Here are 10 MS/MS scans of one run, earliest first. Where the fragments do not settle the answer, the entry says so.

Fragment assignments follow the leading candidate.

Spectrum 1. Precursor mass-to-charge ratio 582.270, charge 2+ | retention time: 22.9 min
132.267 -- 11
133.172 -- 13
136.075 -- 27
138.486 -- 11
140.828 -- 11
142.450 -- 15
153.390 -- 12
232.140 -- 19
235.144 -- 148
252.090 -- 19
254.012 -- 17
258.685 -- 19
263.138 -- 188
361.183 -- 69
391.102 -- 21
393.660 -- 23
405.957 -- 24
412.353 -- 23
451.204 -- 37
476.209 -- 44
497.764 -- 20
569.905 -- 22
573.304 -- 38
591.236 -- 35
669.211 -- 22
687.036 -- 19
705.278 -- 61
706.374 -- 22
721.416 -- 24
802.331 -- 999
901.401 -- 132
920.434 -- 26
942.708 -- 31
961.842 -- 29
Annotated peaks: 232.140 [y2 +GR] | 361.183 [y3 +E] | 476.209 [y4 +D] | 591.236 [y5 +D] | 705.278 [y6 +N] | 802.331 [y7 +P] | 901.401 [y8 +V] | 451.204 [y8^2] | 263.138 [b2 +VY] | 573.304 [b5 +VPN] | 235.144 [a2] | 136.075 [imm(Y)]
Peptide call: VYVPNDDEGR
Match probability: 99%

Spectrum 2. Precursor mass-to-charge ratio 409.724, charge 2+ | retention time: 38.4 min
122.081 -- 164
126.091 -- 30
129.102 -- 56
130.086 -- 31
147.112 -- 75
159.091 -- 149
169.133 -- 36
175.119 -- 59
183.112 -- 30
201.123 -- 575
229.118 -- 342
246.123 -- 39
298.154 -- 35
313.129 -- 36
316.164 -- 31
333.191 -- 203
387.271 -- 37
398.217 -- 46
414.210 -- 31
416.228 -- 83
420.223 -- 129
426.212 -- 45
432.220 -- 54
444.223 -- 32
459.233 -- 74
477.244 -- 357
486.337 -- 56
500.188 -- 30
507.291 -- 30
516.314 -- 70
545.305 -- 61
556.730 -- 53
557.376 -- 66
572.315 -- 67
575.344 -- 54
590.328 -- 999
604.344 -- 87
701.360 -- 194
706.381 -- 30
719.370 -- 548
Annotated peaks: 147.112 [y1 +K] | 333.191 [y2 +W] | 420.223 [y3 +S] | 477.244 [y4 +G] | 590.328 [y5 +L] | 719.370 [y6 +E] | 229.118 [b2 +VE] | 129.102 [y1-18] | 130.086 [y1-17] | 316.164 [y2-17] | 459.233 [y4-18] | 572.315 [y5-18] | 701.360 [y6-18] | 201.123 [a2] | 444.223 [int(LGSW)] | 159.091 [imm(W)]
Peptide call: VELGSWK
Match probability: 99%

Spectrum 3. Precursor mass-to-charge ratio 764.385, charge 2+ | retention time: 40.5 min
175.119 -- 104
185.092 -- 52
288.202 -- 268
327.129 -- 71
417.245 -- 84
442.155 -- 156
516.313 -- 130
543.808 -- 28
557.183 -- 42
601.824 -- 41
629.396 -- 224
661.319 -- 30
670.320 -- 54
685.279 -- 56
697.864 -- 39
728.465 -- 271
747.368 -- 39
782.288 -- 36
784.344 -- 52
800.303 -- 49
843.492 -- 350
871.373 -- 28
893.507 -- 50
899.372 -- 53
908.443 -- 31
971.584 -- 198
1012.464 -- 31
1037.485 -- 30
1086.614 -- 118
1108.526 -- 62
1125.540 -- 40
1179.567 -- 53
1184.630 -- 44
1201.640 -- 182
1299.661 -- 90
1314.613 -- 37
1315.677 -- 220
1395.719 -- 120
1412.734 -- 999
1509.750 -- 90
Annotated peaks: 175.119 [y1 +R] | 288.202 [y2 +I] | 417.245 [y3 +E] | 516.313 [y4 +V] | 629.396 [y5 +I] | 728.465 [y6 +V] | 843.492 [y7 +D] | 971.584 [y8 +K] | 1086.614 [y9 +D] | 543.808 [y9^2] | 1201.640 [y10 +D] | 1315.677 [y11 +N] | 1412.734 [y12 +P] | 327.129 [b3 +DPN] | 442.155 [b4 +D] | 557.183 [b5 +D] | 685.279 [b6 +K] | 800.303 [b7 +D] | 899.372 [b8 +V] | 1012.464 [b9 +I] | 1395.719 [y12-17] | 697.864 [y12-18^2] | 782.288 [b7-18] | 185.092 [a2] | 871.373 [a8]
Peptide call: DPNDDKDVIVEIR
Match probability: 99%

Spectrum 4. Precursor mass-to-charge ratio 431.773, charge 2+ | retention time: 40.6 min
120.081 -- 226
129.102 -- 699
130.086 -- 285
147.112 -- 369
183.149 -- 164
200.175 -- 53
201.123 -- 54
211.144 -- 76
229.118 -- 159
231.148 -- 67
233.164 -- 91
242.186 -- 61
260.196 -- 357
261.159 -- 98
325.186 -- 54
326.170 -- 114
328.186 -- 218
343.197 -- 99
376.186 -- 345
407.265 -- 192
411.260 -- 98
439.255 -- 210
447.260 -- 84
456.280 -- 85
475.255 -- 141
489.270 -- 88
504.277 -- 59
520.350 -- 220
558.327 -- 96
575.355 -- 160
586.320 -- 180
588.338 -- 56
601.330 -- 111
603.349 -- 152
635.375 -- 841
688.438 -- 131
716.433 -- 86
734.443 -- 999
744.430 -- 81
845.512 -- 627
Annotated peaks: 147.112 [y1 +K] | 260.196 [y2 +L] | 407.265 [y3 +F] | 520.350 [y4 +L] | 635.375 [y5 +D] | 734.443 [y6 +V] | 343.197 [b3 +KVD] | 456.280 [b4 +L] | 603.349 [b5 +F] | 716.433 [b6 +L] | 129.102 [y1-18] | 130.086 [y1-17] | 242.186 [y2-18] | 211.144 [b2-17] | 325.186 [b3-18] | 326.170 [b3-17] | 439.255 [b4-17] | 586.320 [b5-17] | 200.175 [a2] | 575.355 [a5] | 688.438 [a6] | 201.123 [int(DL-28)] | 229.118 [int(DL)] | 233.164 [int(LF-28)] | 261.159 [int(LF)] | 328.186 [int(VDL)] | 376.186 [int(DLF)] | 475.255 [int(VDLF)] | 489.270 [int(DLFL)] | 120.081 [imm(F)]
Peptide call: KVDLFLK
Match probability: 99%

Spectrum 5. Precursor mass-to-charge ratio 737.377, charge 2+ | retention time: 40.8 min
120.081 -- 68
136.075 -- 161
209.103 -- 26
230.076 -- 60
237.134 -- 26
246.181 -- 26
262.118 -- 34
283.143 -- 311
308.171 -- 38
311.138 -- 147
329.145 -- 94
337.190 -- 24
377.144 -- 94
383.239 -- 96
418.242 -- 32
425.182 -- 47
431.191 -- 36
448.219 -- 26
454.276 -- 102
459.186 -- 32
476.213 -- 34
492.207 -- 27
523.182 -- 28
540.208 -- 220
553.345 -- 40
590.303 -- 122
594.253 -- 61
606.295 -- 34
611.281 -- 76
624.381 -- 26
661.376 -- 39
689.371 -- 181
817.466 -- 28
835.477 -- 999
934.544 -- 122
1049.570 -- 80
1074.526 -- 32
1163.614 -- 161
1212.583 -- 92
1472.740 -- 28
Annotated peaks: 246.181 [y2 +VK] | 383.239 [y3 +H] | 454.276 [y4 +A] | 553.345 [y5 +V] | 624.381 [y6 +A] | 835.477 [y8 +PN] | 418.242 [y8^2] | 934.544 [y9 +V] | 1049.570 [y10 +D] | 1163.614 [y11 +N] | 311.138 [b2 +YF] | 425.182 [b3 +N] | 540.208 [b4 +D] | 523.182 [b4-17] | 283.143 [a2] | 209.103 [int(AH)] | 230.076 [int(ND)] | 237.134 [int(HV)] | 262.118 [int(FN)] | 308.171 [int(VAH)] | 329.145 [int(NDV)] | 377.144 [int(FND)] | 476.213 [int(FNDV)] | 590.303 [int(PNAVAH)] | 120.081 [imm(F)] | 136.075 [imm(Y)]
Peptide call: YFNDVPNAVAHVK
Match probability: 99%

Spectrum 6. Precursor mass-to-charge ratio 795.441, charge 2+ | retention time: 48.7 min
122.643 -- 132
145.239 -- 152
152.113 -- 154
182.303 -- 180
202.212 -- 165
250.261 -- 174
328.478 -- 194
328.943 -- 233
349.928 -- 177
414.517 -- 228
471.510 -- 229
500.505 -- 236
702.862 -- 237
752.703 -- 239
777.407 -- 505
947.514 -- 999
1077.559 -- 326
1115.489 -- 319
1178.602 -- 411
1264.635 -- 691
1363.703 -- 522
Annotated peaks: 777.407 [y8] | 947.514 [y10 +GI] | 1264.635 [y13 +STE] | 1363.703 [y14 +V]
Peptide call: ILVSTEGINGTLSGTK
Match probability: 90%

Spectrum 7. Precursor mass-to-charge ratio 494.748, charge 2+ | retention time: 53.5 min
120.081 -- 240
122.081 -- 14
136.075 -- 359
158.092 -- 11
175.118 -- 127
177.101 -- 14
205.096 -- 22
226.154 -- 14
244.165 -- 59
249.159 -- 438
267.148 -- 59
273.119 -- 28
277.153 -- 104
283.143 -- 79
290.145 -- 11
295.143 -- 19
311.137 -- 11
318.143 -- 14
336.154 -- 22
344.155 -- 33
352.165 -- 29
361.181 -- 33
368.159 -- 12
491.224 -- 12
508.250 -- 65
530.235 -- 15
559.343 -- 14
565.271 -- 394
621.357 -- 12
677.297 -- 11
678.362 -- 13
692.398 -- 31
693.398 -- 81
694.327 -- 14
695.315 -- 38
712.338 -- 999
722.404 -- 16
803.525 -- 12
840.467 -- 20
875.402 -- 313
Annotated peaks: 175.118 [y1 +R] | 290.145 [y2 +D] | 361.181 [y3 +A] | 508.250 [y4 +F] | 565.271 [y5 +G] | 712.338 [y6 +F] | 875.402 [y7 +Y] | 277.153 [b2 +IY] | 158.092 [y1-17] | 273.119 [y2-17] | 344.155 [y3-17] | 491.224 [y4-17] | 694.327 [y6-18] | 695.315 [y6-17] | 249.159 [a2] | 177.101 [int(FG-28)] | 205.096 [int(FG)] | 283.143 [int(YF-28)] | 311.137 [int(YF)] | 352.165 [int(FGF)] | 368.159 [int(YFG)] | 120.081 [imm(F)] | 136.075 [imm(Y)]
Peptide call: IYFGFADR
Match probability: 99%

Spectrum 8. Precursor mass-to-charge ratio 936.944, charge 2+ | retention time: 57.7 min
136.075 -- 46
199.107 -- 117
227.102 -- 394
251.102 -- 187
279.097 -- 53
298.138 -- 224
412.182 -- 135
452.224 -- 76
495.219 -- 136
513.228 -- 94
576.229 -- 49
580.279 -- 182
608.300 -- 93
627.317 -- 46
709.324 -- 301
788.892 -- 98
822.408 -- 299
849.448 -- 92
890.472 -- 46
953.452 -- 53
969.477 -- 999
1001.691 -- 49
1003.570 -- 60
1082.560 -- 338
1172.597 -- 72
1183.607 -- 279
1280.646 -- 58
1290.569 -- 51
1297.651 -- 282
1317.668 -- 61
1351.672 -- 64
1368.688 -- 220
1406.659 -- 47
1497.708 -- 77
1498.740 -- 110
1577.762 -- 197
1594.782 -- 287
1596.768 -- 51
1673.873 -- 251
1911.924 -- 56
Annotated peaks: 452.224 [y3 +NYR] | 580.279 [y4 +Q] | 709.324 [y5 +E] | 822.408 [y6 +L] | 969.477 [y7 +F] | 1082.560 [y8 +I] | 1183.607 [y9 +T] | 1297.651 [y10 +N] | 1368.688 [y11 +A] | 1594.782 [y13 +PE] | 279.097 [b2 +DY] | 576.229 [b5 +PEA] | 1351.672 [y11-17] | 1577.762 [y13-17] | 788.892 [y13-18^2] | 251.102 [a2] | 199.107 [int(PE-28)] | 227.102 [int(PE)] | 298.138 [int(PEA)] | 412.182 [int(PEAN)] | 513.228 [int(PEANT)] | 136.075 [imm(Y)]
Peptide call: DYPEANTIFLEQNYR
Match probability: 99%

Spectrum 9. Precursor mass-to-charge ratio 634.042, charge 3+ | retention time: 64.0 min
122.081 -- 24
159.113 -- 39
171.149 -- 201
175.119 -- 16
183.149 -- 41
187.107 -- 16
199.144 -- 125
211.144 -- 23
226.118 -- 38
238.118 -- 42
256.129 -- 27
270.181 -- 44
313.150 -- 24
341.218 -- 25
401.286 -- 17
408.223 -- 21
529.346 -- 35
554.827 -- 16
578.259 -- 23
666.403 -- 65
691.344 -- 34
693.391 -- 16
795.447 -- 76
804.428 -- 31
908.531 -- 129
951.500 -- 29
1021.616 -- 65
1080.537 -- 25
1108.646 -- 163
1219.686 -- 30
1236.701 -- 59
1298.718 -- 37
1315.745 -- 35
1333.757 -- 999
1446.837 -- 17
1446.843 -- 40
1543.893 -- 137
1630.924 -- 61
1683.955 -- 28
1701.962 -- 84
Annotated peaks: 175.119 [y1 +R] | 401.286 [y3 +LI] | 529.346 [y4 +Q] | 666.403 [y5 +H] | 795.447 [y6 +E] | 908.531 [y7 +L] | 1021.616 [y8 +I] | 1108.646 [y9 +S] | 554.827 [y9^2] | 1236.701 [y10 +Q] | 1333.757 [y11 +P] | 1446.843 [y12 +L] | 1543.893 [y13 +P] | 1630.924 [y14 +S] | 1701.962 [y15 +A] | 199.144 [b2 +VV] | 270.181 [b3 +A] | 1219.686 [y10-17] | 1315.745 [y11-18] | 1683.955 [y15-18] | 171.149 [a2] | 183.149 [int(PL-28)] | 211.144 [int(PL)] | 226.118 [int(PQ)] | 238.118 [int(ASP-18)] | 256.129 [int(ASP)] | 313.150 [int(PQS)]
Peptide call: VVASPLPQSILEHQLIR
Match probability: 90%

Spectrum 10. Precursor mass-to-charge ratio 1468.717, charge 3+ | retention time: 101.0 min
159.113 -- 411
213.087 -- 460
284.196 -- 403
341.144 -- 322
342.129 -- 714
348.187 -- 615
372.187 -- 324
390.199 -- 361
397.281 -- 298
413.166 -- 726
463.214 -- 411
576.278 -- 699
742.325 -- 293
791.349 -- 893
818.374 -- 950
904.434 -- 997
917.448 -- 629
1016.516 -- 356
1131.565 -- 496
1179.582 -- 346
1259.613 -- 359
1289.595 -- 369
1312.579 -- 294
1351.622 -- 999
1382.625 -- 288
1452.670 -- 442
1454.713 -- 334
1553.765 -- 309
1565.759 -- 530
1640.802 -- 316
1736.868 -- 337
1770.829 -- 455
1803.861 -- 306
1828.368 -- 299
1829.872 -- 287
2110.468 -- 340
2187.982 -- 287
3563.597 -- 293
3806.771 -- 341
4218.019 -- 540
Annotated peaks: 576.278 [y4] | 818.374 [y6 +NQ] | 917.448 [y7 +V] | 1016.516 [y8 +V] | 1179.582 [y9 +Y] | 1351.622 [y11 +GD] | 1452.670 [y12 +T] | 1565.759 [y13 +L] | 390.199 [b3 +LFE] | 372.187 [b3-18] | 284.196 [int(GIL)] | 341.144 [int(PDQ)]
Peptide call: LFEIGNVFFANGEGELPDQVEYLSGILTGDYVVNQWQDK
Match probability: 60%

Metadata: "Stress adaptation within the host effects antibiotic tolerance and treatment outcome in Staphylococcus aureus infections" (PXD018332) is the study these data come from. This one is from Staphylococcus aureus. Experimental condition: extract: insoluble protein fraction, trypsin digest. The proteins underwent trypsin digestion. Source instrument: Q Exactive.